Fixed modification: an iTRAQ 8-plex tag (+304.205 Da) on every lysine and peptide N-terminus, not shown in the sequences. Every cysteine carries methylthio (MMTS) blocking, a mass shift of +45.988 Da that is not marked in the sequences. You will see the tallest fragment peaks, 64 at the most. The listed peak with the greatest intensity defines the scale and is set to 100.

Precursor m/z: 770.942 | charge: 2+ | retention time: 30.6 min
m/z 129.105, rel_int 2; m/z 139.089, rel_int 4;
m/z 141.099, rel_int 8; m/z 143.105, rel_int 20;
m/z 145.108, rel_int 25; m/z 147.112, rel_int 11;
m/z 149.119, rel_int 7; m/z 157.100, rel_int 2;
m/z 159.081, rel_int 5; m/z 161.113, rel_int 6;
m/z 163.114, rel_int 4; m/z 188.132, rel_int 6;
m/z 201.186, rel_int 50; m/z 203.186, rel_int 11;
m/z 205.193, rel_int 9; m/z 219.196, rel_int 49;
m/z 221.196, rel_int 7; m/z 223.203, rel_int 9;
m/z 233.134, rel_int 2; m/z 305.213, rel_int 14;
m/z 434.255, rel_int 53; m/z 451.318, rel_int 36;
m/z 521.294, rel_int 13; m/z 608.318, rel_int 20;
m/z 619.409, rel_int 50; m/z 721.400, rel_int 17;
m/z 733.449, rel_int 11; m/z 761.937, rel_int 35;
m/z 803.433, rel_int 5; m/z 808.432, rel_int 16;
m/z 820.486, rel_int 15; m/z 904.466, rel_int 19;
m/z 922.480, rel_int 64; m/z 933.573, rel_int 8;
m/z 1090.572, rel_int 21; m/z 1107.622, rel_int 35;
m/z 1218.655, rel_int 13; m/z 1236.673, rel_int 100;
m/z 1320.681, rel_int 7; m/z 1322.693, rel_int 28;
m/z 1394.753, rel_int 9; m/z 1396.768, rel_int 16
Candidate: ESSIPSANK
Reliability: 85%
Could also be: ESSISPANK (prob. 10%)
The peaks leave doubt about the order of one residue pair.
Modifications: only the fixed ones | Elemental formula: C52[13C]14H113N17[15N]2O22 | Calculated mass: 1539.8718 Da | Share of listed intensity explained: 32% | Cleavages seen: 5 of 8 | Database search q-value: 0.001 | Protein match: DNA endonuclease activator Ctp1 C-terminal domain-containing protein (LLUT_LOCUS4506, A0AAV1W367) | Protein positions: 531-539 | Precursor neutral mass: 1539.869 Da | Order taken from the database: P5-N8
Fragment assignments for the first candidate: whole tag = 305.213 | b1 = 434.255 | y1 = 451.318 | b2 = 521.294 | b3 = 608.318 | b4 = 721.400 | p-H2O^2+ = 761.937 | y5 = 820.486 | y6 = 933.573 | b8 = 1090.572 | y8 = 1107.622

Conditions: Organisms in this study: Lupinus albus and Lupinus mutabilis. Sample details: material: embryonic axes; time: 96 h in vitro culture; medium: Heller medium. The protease used was trypsin. Tandem mass spectra were obtained on Q Exactive.